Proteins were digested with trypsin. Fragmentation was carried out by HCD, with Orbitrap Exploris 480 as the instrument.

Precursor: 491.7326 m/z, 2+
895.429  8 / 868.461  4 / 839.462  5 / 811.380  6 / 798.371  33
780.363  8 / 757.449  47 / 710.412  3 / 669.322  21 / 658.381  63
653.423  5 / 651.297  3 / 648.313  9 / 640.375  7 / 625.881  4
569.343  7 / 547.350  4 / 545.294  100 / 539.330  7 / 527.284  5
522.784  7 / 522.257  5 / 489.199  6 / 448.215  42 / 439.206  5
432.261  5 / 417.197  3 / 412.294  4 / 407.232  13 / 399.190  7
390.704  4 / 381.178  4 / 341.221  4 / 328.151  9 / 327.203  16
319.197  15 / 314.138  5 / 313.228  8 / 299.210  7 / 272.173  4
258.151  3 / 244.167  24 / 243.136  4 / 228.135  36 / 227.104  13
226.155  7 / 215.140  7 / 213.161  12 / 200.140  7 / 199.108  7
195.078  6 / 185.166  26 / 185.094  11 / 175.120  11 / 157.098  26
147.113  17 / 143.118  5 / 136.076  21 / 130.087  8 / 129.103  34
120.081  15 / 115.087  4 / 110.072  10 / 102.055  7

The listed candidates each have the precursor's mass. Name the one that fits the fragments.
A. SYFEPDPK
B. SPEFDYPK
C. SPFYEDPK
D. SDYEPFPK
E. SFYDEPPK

SPEFDYPK, choice B. Matching b and y ions: 4 for A, 10 for B, 7 for C, 5 for D and 5 for E.

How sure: 99%
What each peak is: 102.055 -> imm. E | 120.081 -> imm. F | 129.103 -> y1-H2O | 130.087 -> y1-NH3 | 136.076 -> imm. Y | 147.113 -> y1 | 157.098 -> a2 | 185.094 -> b2 | 226.155 -> y2-H2O | 244.167 -> y2 | 314.138 -> b3 | 407.232 -> y3 | 439.206 -> y7-H2O++ | 448.215 -> y7++ | 489.199 -> internal PEFD | 522.257 -> y4 | 669.322 -> y5 | 780.363 -> y6-H2O | 798.371 -> y6 | 895.429 -> y7